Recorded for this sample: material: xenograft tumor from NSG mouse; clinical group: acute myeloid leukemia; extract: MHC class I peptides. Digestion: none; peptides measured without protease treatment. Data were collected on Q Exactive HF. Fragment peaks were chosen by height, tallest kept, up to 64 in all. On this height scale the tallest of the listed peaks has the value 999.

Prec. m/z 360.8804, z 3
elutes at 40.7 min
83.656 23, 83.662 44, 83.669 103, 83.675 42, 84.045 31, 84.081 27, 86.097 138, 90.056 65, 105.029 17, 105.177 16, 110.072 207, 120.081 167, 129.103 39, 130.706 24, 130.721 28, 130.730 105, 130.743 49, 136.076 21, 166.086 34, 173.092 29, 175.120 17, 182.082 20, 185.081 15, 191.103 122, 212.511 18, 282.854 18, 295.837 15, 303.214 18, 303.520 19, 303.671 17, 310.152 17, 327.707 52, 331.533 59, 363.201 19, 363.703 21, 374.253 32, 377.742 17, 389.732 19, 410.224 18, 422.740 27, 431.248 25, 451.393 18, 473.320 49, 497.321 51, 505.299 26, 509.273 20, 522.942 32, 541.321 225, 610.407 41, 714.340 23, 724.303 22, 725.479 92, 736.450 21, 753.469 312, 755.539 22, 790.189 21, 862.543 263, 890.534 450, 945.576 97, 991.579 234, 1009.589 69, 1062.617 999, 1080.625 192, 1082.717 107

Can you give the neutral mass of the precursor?
Evaluating 3 × (m/z − 1.00728) gives 1079.619 Da.

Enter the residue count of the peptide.
It has 9 residues.

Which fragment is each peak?
90.056 y1 +A, 191.103 y2 +T, 541.321 b4, 327.707 b5++ +L, 753.469 b6 +V, 890.534 b7 +H, 991.579 b8 +T, 173.092 y2-H2O, 310.152 y3-H2O, 736.450 b6-NH3, 725.479 a6, 862.543 a7, 1080.625 parent, 86.097 imm L/I, 110.072 imm H

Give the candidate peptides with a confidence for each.
RRLDLVHTA
ID confidence: 0.98
Also possible: nothing close
Looks chimeric with: NRILLVAKR, charge 3, m/z 361.58; its peaks: 175.120 y1, 303.214 y2, 374.253 y3, 473.320 y4, 497.321 b4, 610.407 b5